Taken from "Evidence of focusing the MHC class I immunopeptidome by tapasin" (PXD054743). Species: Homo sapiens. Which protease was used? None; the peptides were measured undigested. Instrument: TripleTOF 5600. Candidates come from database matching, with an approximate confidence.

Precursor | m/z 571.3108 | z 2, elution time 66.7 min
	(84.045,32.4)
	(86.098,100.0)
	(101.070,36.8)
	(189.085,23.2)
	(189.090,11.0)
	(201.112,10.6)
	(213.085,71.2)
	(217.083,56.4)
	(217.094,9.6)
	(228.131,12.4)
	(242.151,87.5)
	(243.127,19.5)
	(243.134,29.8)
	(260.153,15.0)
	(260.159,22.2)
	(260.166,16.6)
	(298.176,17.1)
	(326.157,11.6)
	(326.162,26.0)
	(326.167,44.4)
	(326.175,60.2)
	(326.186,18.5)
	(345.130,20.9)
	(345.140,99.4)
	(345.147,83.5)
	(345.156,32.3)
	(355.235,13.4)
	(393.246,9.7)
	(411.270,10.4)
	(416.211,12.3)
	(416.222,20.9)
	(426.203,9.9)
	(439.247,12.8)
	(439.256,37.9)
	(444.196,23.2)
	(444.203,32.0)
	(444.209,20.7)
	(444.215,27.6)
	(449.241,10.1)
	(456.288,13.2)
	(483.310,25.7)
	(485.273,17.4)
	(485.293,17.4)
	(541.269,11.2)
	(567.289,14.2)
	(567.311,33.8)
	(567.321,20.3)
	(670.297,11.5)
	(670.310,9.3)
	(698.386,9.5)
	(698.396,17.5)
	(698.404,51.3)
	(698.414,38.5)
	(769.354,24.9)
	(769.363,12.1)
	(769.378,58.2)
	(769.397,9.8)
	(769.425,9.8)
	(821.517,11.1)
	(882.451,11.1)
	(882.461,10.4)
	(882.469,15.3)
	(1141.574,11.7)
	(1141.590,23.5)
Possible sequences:
  SEQVPDILQL: 99%
Modifications: none; Formula: C50H84N12O18; Precursor mass error: +3.8 ppm; Cleavages seen: 6 of 9; Order not shown by the fragments: S1-E2, D6-I7, Q9-L10
Peak assignments:
- y2, 260.159
- y6, 698.404
- b2, 217.083
- b3, 345.140
- b4, 444.209
- b5, 541.269
- b7, 769.378
- b8, 882.461
- y2-H2O, 242.151
- y2-NH3, 243.134
- y3-H2O, 355.235
- b4-H2O, 426.203
- a2, 189.085
- internal PDIL, 439.256
- internal PDILQ, 567.311
- immonium E-H2O, 84.045
- immonium L/I, 86.098
- immonium Q, 101.070